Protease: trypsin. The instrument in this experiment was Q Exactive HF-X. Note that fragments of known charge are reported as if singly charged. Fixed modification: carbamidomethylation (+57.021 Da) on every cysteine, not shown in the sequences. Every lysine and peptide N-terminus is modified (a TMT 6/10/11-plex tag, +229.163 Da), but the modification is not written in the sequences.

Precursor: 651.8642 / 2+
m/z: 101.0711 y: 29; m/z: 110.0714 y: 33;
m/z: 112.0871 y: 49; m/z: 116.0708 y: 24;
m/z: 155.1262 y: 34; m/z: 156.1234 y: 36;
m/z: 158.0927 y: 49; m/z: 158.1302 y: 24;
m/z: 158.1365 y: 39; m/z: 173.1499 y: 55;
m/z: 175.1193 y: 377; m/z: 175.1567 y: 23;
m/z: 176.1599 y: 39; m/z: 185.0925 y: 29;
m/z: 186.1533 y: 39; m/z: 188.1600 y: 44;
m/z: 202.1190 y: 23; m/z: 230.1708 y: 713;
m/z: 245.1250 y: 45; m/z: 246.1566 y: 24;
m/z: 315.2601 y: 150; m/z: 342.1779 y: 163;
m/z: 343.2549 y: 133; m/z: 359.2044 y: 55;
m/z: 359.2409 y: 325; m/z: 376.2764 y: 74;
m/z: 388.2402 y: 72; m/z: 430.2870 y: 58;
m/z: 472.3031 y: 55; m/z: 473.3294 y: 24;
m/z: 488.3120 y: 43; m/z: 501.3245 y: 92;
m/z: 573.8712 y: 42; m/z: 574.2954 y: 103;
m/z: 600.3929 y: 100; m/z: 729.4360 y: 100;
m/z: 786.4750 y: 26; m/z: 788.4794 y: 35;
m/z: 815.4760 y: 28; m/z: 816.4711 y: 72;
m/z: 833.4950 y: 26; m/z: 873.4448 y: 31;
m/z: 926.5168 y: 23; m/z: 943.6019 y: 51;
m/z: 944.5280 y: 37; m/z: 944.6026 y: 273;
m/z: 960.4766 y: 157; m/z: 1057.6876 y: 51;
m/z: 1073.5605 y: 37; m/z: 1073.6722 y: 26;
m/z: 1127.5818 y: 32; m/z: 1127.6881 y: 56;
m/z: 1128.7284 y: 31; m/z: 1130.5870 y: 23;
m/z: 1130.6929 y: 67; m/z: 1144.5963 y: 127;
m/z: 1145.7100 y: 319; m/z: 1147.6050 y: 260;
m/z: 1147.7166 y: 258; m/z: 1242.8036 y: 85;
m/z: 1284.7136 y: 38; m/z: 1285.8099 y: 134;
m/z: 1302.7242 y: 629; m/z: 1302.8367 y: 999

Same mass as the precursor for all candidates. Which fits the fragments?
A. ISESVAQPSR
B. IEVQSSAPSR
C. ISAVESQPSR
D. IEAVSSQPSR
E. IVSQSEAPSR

Answer: C

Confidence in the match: 99%
What each peak is:
mz,ion
101.0711,imm Q
112.0871,imm R-17
158.0927,y1-17
175.1193,y1
230.1708,intact tag
245.1250,y2-17
315.2601,a1
342.1779,y3-17
343.2549,b1
359.2044,y3
430.2870,b2
473.3294,a3
501.3245,b3
574.2954,y5
600.3929,b4
729.4360,b5
816.4711,b6
873.4448,y8
926.5168,b7-18
944.5280,b7
960.4766,y9
1302.7242,p